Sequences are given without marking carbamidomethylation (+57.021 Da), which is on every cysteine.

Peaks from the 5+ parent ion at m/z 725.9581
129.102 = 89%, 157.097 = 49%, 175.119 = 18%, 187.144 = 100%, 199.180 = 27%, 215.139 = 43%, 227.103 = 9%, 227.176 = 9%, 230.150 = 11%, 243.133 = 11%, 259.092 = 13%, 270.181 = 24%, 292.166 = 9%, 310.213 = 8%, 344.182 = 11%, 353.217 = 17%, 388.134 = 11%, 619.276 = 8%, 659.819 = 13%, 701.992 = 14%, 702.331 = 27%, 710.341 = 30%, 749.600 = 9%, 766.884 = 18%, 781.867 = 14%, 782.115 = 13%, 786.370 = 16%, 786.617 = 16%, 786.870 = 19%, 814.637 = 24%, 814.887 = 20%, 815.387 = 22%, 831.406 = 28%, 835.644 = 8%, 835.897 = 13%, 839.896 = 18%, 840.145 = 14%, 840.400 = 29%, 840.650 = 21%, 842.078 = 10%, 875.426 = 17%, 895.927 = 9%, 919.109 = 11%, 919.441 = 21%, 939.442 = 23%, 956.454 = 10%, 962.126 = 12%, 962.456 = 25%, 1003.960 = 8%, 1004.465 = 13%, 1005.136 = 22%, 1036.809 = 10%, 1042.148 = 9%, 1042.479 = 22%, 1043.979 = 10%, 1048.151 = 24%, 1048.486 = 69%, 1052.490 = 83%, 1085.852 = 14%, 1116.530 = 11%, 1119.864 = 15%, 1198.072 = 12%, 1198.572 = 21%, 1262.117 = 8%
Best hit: (carb)-LITLEEEMTKYKPESEELTAERITEFCHR
Certainty: very strong
Next best: -
PTMs: carbamylation on the N-terminus | Calculated monoisotopic mass: 3624.7440 Da | Share of listed intensity explained: 72% | Bonds covered: 22 of 28 | Species: Homo sapiens
Explained peaks: y1 at 175.119; y4 at 619.276; y7 at 962.456; y10^2 at 659.819; y11^2 at 710.341; y12^2 at 766.884; y13^2 at 831.406; y14^2 at 895.927; y15^2 at 939.442; y16^2 at 1003.960; y17^2 at 1052.490; y17^3 at 701.992; y18^2 at 1116.530; y19^2 at 1198.072; y20^2 at 1262.117; y21^3 at 875.426; y22^3 at 919.109; y23^3 at 962.126; y24^3 at 1005.136; y25^3 at 1048.151; y26^3 at 1085.852; b1 at 157.097; b2 at 270.181; y17-17^2 at 1043.979; b3-18 at 353.217; a1 at 129.102; internal-IT-28 at 187.144; internal-IT at 215.139; internal-PE at 227.103; internal-TK at 230.150; internal-LE at 243.133; internal-EE at 259.092; internal-KY at 292.166; internal-TLE at 344.182; internal-EEE at 388.134; y17^3 13C at 702.331; y22^3 13C at 919.441; y16^2 13C at 1004.465; y25^3 13C at 1048.486; y19^2 13C at 1198.572

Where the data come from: Material from Homo sapiens was analysed. Experimental condition: clinical group: histologically normal; time: fetal; material: testis; extract: basic reversed-phase peptide fractionation; method: basic reversed-phase fractionation, LTQ Orbitrap Elite; fraction: 06. Protease used: trypsin. The fragments were produced by HCD.